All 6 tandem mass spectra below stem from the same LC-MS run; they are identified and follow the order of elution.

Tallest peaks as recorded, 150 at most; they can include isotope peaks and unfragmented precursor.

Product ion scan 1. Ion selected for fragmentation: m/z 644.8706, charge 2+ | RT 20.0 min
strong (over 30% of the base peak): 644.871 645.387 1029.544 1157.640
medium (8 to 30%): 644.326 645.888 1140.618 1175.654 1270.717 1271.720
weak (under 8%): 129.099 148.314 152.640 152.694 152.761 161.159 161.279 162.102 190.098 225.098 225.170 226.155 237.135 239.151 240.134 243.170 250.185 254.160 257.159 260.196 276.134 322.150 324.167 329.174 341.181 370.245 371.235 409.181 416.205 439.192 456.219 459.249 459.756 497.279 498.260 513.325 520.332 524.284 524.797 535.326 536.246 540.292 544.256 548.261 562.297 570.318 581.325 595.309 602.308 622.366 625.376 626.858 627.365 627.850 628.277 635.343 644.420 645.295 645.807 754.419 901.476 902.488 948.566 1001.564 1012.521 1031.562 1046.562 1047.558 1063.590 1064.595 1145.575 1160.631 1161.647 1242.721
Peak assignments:
ion	m/z
y2+ +KI	260.196
y4+ +FQ	535.326
y7+ +RKE	948.566
y8+ +D	1063.590
y9+ +P	1160.631
b2+ +KP	226.155
b3+ +D	341.181
b4+ +R	497.279
b5+ +K	625.376
b6+ +E	754.419
b7+ +F	901.476
b8+ +Q	1029.544
b9+ +K	1157.640
y2-NH3+	243.170
y3-H2O+	370.245
y8-NH3+	1046.562
b8-NH3+	1012.521
b9-NH3+	1140.618
b9-H2O++	570.318
p++	644.871
int. QK	257.159
int. FQ	276.134
y8-NH3+ 13C	1047.558
y8+ 13C	1064.595
Suggested sequence: KPDRKEFQKI
Est. probability: 99%
Alternatives: none close

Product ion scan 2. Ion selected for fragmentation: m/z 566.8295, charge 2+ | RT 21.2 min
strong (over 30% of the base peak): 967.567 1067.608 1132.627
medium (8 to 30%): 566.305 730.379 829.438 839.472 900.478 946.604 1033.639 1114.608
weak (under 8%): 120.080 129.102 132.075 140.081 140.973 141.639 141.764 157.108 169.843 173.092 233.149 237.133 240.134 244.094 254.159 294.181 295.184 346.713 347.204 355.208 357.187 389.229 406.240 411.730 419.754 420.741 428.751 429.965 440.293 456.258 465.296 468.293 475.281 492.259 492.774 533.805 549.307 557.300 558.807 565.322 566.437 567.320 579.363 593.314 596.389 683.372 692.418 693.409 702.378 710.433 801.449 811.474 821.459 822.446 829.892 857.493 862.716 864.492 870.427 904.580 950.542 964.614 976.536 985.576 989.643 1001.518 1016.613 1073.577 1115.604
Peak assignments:
ion	m/z
y2+ +KF	294.181
b2+ +RP	254.159
b3+ +T	355.208
b4+ +I	468.293
b5+ +K	596.389
b6+ +N	710.433
b7+ +E	839.472
b8+ +K	967.567
b2-NH3+	237.133
b5-NH3+	579.363
b6-H2O+	692.418
b6-NH3+	693.409
b6-H2O++	346.713
b6-NH3++	347.204
b7-H2O+	821.459
b7-NH3+	822.446
b7-NH3++	411.730
b8-NH3+	950.542
b8-H2O++	475.281
a7+	811.474
imm. F	120.080
y2+ 13C	295.184
Suggested sequence: RPTIKNEKF
Est. probability: 99%
Alternatives: none close

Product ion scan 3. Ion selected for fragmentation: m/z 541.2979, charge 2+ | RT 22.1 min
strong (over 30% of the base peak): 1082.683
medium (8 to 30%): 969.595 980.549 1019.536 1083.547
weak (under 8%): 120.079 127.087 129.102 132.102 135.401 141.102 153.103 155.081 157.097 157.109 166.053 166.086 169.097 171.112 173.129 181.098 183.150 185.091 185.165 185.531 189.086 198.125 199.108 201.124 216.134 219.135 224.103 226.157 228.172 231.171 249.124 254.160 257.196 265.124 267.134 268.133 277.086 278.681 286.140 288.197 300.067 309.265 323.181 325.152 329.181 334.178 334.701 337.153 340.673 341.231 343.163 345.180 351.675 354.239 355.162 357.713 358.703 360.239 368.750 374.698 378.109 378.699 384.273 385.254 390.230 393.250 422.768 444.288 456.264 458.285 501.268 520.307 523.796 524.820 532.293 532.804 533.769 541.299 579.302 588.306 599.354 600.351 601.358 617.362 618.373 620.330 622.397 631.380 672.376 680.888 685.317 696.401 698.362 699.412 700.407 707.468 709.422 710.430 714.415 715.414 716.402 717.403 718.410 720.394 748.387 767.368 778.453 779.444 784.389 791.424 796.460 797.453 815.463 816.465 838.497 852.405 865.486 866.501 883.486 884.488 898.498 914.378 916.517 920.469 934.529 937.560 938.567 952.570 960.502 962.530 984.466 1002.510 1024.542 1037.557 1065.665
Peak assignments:
ion	m/z
y1+ +F	166.086
y2+ +T	267.134
y5+ +KKV	622.397
y6+ +S	709.422
y7+ +S	796.460
y8+ +S	883.486
y9+ +P	980.549
b2+ +TP	199.108
b3+ +S	286.140
b7+	716.402
b7++	358.703
b8+ +V	815.463
b9+ +T	916.517
y2-H2O+	249.124
y7-H2O+	778.453
y8-H2O+	865.486
y9-H2O+	962.530
b2-H2O+	181.098
b3-H2O+	268.133
b4-H2O+	355.162
b8-H2O+	797.453
b9-H2O+	898.498
a2+	171.112
p-H2O++	532.293
p++	541.299
imm. F	120.079
y6+ 13C	710.430
b7+ 13C	717.403
b8+ 13C	816.465
y8+ 13C	884.488
Suggested sequence: TPSSSKKVTF
Est. probability: 90%
Alternatives: none close

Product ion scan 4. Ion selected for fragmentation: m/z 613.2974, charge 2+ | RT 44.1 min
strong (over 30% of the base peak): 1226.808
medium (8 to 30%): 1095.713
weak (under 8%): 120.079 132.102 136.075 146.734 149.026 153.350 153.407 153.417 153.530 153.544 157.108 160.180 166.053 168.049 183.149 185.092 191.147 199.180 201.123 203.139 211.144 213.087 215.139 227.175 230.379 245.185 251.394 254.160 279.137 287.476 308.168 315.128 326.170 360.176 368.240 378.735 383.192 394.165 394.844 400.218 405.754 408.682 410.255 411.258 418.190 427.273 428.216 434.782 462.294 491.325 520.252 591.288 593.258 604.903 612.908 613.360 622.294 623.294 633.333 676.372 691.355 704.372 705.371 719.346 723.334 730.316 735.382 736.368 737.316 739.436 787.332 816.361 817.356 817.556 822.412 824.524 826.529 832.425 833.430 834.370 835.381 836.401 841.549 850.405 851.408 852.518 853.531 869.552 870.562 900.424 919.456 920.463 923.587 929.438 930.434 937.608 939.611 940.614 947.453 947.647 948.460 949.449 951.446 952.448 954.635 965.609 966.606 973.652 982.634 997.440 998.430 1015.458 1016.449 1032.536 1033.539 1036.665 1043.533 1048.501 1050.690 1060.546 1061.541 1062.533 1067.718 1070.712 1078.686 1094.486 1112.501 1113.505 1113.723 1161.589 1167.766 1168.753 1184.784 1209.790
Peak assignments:
ion	m/z
y1+ +M[Oxidation]	166.053
y2+ +L	279.137
y3+ +D	394.165
y5+ +AQ	593.258
y6+ +H	730.316
y7+ +G	787.332
y8+ +L	900.424
y9+ +D	1015.458
y10+ +P	1112.501
b2+ +LP	211.144
b3+ +D	326.170
b6+ +LGH	633.333
b7+ +A	704.372
b8+ +Q	832.425
b9+ +D	947.453
b10+ +L	1060.546
y2-CH4SO+	215.139
y9-CH4SO+	951.446
y9-H2O+	997.440
y9-NH3+	998.430
y10-CH4SO+	1048.501
y10-H2O+	1094.486
b6-H2O++	308.168
b9-H2O+	929.438
b10-NH3+	1043.533
a2+	183.149
b7+ 13C	705.371
b8+ 13C	833.430
b9-H2O+ 13C	930.434
b9+ 13C	948.460
y9-CH4SO+ 13C	952.448
b10+ 13C	1061.541
y10+ 13C	1113.505
Suggested sequence: LPDLGHAQDLM[Oxidation]
Est. probability: 85%
Alternatives: none close

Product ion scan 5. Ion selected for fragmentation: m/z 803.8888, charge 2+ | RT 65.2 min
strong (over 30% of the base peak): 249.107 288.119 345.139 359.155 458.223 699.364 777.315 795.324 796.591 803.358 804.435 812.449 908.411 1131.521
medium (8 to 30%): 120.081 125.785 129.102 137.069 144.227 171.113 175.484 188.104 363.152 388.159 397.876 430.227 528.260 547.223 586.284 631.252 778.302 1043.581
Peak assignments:
ion	m/z
y2+ +TE	249.107
y3+ +N	363.152
y8+	795.324
y9+ +L	908.411
b3+ +ATD	288.119
b4+ +A	359.155
b5+ +V	458.223
b6+ +Q	586.284
b7+ +I	699.364
b8+ +L	812.449
y3-H2O+	345.139
y8-H2O+	777.315
y8-NH3+	778.302
a5+	430.227
int. AV	171.113
imm. F	120.081
Suggested sequence: ATDAVQILGGNGFNTE
Est. probability: 99%
Alternatives: none close

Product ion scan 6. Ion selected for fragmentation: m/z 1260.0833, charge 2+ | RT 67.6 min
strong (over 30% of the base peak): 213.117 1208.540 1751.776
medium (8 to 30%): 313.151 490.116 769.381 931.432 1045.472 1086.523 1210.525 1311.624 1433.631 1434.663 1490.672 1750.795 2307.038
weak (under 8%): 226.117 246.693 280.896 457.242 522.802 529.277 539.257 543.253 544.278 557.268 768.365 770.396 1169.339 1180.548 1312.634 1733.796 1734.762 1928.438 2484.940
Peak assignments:
ion	m/z
y4+	457.242
y5+ +S	544.278
y7+ +PQ	769.381
y10+ +GPY	1086.523
y12+ +PQ	1311.624
b5+	543.253
b8+ +YPQ	931.432
b10+ +GG	1045.472
b11+ +Y	1208.540
b13+ +PQ	1433.631
b14+ +G	1490.672
b16+ +PY	1750.795
b21+	2307.038
int. PQ	226.117
int. PQS	313.151
int. PQSPF	557.268
y12+ 13C	1312.634
Suggested sequence: YPQGPYPQGGYPQGPYPQSPFPP
Est. probability: 90%
Alternatives: none close

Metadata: Organism: Homo sapiens. Sample details: strain: C1R.B*07:02; material: B-lymphoblastoid cells; genotype: transfected with HLA-B*07:02; treatment: uninfected; extract: HLA class I peptides immunopurified with W6/32 antibody; fraction: pool 1. The peptides under study were measured in the absence of a protease digestion step. Acquisition was done on Q Exactive.